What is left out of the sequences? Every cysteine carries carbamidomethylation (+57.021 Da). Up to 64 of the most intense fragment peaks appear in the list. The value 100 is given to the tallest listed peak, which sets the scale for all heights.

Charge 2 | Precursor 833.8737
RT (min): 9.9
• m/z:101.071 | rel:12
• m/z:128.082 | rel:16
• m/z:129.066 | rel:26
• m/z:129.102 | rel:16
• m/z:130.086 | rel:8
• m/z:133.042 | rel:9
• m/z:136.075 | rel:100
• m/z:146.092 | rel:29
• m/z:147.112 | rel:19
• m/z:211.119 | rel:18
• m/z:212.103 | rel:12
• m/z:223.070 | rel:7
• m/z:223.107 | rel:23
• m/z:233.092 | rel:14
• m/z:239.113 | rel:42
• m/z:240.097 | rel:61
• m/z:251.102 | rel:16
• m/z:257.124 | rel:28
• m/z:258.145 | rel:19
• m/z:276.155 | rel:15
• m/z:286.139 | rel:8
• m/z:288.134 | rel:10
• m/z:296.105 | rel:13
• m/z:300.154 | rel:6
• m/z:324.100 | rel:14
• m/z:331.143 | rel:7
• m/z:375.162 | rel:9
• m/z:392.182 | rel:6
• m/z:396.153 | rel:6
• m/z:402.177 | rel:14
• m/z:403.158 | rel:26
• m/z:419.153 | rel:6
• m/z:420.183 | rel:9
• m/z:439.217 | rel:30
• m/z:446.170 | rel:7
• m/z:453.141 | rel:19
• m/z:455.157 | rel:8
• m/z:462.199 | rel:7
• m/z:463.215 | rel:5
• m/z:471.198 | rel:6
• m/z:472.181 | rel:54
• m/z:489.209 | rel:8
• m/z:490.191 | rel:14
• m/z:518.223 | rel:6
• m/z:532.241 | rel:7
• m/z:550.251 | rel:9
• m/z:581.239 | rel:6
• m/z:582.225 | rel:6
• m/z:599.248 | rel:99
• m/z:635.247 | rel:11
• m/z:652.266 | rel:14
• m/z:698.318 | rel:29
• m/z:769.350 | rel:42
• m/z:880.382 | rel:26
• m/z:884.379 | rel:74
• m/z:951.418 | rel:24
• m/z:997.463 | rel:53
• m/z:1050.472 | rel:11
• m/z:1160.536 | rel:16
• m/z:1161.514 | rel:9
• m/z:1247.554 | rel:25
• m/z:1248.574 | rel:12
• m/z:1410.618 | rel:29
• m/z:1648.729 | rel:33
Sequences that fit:
  QQYSYIDAVCYEK, very strong
Modified residues: only the fixed ones | Elemental formula: C74H107N17O25S | Intensity explained: 76% | Bonds covered: 11 of 12 | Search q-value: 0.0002 | Neutral mass: 1665.733 Da | Order not fixed by the main ion series: none
Fragment annotation: 101.07 [a(1)], 129.10 [y(1)-H2O], 130.09 [y(1)-NH3], 133.04 [immonium C(cam)], 136.08 [immonium Y], 147.11 [y(1)], 223.11 [int YS-CO], 233.09 [int YS-H2O], 239.11 [b(2)-H2O], 240.10 [b(2)-NH3], 251.10 [int YS], 257.12 [b(2)], 258.15 [y(2)-H2O], 276.16 [y(2)], 286.14 [int DAV], 296.11 [int CY-CO], 300.15 [int IDA], 324.10 [int CY], 331.14 [int AVC], 392.18 [int YID], 402.18 [b(3)-H2O], 403.16 [b(3)-NH3], 420.18 [b(3)], 439.22 [y(3)], 446.17 [int DAVC], 453.14 [int CYE], 463.22 [int YIDA], 489.21 [b(4)-H2O], 490.19 [b(4)-NH3], 581.24 [y(4)-H2O], 582.23 [y(4)-NH3], 599.25 [y(4)], 652.27 [b(5)-H2O], 698.32 [y(5)], 769.35 [y(6)], 880.38 [b(7)-H2O], 884.38 [y(7)], 951.42 [b(8)-H2O], 997.46 [y(8)], 1160.54 [y(9)], 1247.55 [y(10)], 1410.62 [y(11)]

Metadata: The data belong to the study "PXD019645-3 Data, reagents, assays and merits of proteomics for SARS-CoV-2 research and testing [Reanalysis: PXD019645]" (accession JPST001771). The sample: material: cells. Enzymatic digestion was performed using trypsin. Instrument of acquisition: Orbitrap Fusion Lumos.